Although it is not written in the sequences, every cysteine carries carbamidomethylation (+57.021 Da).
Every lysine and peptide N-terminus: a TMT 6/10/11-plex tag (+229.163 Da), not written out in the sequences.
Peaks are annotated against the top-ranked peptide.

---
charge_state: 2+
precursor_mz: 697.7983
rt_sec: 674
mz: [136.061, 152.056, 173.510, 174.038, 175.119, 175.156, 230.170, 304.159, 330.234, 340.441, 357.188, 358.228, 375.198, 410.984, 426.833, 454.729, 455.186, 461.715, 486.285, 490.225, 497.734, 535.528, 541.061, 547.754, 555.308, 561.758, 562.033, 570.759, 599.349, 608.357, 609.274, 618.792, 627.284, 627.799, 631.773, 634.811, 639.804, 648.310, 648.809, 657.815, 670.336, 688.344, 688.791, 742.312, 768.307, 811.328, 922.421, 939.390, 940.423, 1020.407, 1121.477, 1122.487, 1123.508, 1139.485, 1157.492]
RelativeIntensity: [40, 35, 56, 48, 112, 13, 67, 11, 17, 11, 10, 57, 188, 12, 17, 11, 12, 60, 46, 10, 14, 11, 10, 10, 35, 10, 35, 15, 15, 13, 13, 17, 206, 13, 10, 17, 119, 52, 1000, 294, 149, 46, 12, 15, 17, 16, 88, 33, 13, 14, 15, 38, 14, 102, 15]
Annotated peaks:
175.119: y(1)
304.159: y(2)
375.198: y(3)
490.225: y(4)
627.284: y(5)
742.312: y(6)
358.228: b(1)
486.285: b(2)
768.307: b(4)
1020.407: b(6)
357.188: y(3)-18
609.274: y(5)-18
811.328: y(7)-98
939.390: y(8)-98
555.308: b(3)-98
670.336: b(4)-98
922.421: b(6)-98
461.715: b(6)-98^2+
561.758: b(8)-98^2+
330.234: a(1)
648.809: prec-98^2+
688.791: prec-18^2+
230.170: cleaved tag
Candidate peptides: {"QQS[+79.9663]DHDAER": "99%"}
Mods: phosphorylation on S3; Precursor mass error: -0.4 ppm; Share of listed intensity explained: 66%; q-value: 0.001; Organism: Homo sapiens; Residues the ladder does not order: none

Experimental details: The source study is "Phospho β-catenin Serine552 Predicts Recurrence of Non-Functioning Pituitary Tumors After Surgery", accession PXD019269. Sampled organism(s): Homo sapiens. Experimental condition: material: pituitary tumour tissue; clinical group: non-functioning pituitary tumour; extract: TiO2 phosphopeptide enrichment; tmt channels: non-invasive/non-recurrent (126), invasive (127, 129), recurrent (130); fraction: bRPLC fraction 7. enzyme=trypsin. MS2 spectra: HCD, acquired on LTQ Orbitrap.